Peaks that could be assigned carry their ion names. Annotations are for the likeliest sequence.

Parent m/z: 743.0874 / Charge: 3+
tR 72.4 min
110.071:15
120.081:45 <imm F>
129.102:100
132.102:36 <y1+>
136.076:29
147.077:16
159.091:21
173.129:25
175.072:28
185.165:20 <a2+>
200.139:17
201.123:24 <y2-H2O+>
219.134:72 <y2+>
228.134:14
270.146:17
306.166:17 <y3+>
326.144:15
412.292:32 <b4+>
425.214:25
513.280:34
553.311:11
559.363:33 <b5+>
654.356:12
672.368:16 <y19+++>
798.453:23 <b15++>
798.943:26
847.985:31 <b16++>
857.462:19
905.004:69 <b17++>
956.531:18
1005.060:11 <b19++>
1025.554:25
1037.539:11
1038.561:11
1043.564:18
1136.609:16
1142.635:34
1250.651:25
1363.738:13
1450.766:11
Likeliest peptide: VLKAFPDSPGLNRTVVNISSL
Estimated probability: 90%
Cleavages seen: 9 of 20 | From protein: Sepiapterin reductase (SPR, P35270) | Residues: 138-158 | Species: Homo sapiens | Stretches of unproven order: V1-L2, K3-A4, P6-V15

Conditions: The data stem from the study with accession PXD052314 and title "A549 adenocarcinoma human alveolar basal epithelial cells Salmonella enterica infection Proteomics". The study covers Escherichia coli and Homo sapiens. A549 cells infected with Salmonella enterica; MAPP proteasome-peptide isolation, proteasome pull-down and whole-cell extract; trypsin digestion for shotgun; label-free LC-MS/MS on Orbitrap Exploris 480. Experimental condition: strain: A549; material: cells. Protease treatment was omitted before the peptides were measured. The spectra come from Orbitrap Exploris 480, and fragmentation was by HCD.